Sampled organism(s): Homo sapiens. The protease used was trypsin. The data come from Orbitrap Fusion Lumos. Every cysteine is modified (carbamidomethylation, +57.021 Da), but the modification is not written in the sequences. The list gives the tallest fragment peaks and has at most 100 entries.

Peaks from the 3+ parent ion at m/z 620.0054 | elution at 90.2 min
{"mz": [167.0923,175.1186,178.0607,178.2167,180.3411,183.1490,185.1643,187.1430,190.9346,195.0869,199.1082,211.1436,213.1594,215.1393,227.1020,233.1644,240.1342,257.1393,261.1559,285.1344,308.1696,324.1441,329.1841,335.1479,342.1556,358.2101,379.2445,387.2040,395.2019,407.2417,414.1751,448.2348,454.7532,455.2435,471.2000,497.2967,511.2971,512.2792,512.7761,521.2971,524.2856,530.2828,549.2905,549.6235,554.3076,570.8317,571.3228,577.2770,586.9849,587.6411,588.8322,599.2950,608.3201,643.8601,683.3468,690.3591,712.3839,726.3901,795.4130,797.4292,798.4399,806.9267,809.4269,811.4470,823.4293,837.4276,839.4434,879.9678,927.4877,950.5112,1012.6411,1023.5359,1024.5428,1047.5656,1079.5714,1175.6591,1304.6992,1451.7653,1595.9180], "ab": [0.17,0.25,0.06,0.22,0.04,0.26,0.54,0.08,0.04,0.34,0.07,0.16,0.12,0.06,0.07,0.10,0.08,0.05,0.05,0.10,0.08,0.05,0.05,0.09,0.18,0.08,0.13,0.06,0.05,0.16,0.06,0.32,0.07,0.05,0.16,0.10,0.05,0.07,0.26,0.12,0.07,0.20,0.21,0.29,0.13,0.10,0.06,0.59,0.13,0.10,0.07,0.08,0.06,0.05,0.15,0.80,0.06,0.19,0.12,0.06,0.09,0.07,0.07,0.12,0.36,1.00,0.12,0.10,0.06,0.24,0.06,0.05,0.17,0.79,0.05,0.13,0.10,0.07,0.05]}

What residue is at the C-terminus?
It is arginine (R).

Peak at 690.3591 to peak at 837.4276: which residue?
They sit 147.0685 apart, and that matches phenylalanine (F) (residue mass 147.0684).

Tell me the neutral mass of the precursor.
A neutral mass of 1856.994 Da follows from (m/z − 1.00728) × 3.

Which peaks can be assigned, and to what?
175.1186 -> y1 +R, 335.1479 -> y2 +C, 448.2348 -> y3 +L, 577.2770 -> y4 +E, 690.3591 -> y5 +L, 837.4276 -> y6 +F, 950.5112 -> y7 +L, 1047.5656 -> y8 +P, 524.2856 -> y8^2, 1175.6591 -> y9 +K, 1304.6992 -> y10 +E, 1451.7653 -> y11 +F, 726.3901 -> y11^2, 530.2828 -> y12^3 +H, 823.4293 -> y13^2 +G, 549.2905 -> y13^3, 879.9678 -> y14^2 +L, 586.9849 -> y14^3, 213.1594 -> b2 +VL, 407.2417 -> b4 +GH, 554.3076 -> b5 +F, 683.3468 -> b6 +E, 811.4470 -> b7 +K, 454.7532 -> b8^2 +P, 511.2971 -> b9^2 +L, 185.1643 -> a2, 379.2445 -> a4, 167.0923 -> int. GH-28, 183.1490 -> int. PL-28, 195.0869 -> int. GH, 211.1436 -> int. PL, 257.1393 -> int. HF-28, 285.1344 -> int. HF, 308.1696 -> int. LGH, 342.1556 -> int. GHF, 358.2101 -> int. PLF, 414.1751 -> int. HFE, 471.2000 -> int. GHFE, 549.6235 -> y13^3 iso1

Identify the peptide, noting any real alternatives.
VLGHFEKPLFLELCR (prob. 99%)